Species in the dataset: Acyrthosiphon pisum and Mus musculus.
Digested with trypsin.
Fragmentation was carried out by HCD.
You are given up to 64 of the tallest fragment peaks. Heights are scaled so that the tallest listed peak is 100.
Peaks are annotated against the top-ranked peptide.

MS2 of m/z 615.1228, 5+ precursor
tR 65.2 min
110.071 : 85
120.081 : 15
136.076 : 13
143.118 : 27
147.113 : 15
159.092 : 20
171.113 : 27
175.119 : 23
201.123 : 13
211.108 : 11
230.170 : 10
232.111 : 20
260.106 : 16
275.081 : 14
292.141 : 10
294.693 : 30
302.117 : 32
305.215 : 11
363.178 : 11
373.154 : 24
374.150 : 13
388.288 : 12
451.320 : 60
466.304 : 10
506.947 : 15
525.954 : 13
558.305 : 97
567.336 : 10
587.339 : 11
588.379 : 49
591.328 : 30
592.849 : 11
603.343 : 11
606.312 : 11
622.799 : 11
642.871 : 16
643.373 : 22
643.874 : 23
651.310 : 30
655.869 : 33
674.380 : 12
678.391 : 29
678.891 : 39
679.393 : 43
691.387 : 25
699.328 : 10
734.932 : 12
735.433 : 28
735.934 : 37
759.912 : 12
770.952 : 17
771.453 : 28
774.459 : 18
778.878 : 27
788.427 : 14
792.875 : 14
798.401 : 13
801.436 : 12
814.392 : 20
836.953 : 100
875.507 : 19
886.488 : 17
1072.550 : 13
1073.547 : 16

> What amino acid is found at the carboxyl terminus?
Lysine [K].

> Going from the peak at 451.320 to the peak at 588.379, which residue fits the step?
Delta = 137.059; match: histidine (H) (residue mass 137.059).

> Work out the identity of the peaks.
451.32: y1, 588.38: y2, 294.69: y2 2+, 774.46: y3, 875.51: y4, 587.34: y7 2+, 655.87: y8 2+, 691.39: y9 2+, 759.91: y10 2+, 506.95: y10 3+, 788.43: y11 2+, 525.95: y11 3+, 836.95: y12 2+, 558.31: y12 3+, 886.49: y13 2+, 591.33: y13 3+, 171.11: b2, 814.39: b8, 143.12: a2, 201.12: internal-VT, 232.11: internal-C[Carbamidomethyl]V-CO, 260.11: internal-C[Carbamidomethyl]V, 275.08: internal-NC[Carbamidomethyl], 292.14: internal-PGH, 363.18: internal-PGHA, 374.15: internal-NC[Carbamidomethyl]V, 110.07: imm(H), 159.09: imm(W), 305.22: cleaved tag

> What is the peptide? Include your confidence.
  VAEGQTLDLNC[Carbamidomethyl]VVPGHAHAQVTWHK[TMTpro] 0.99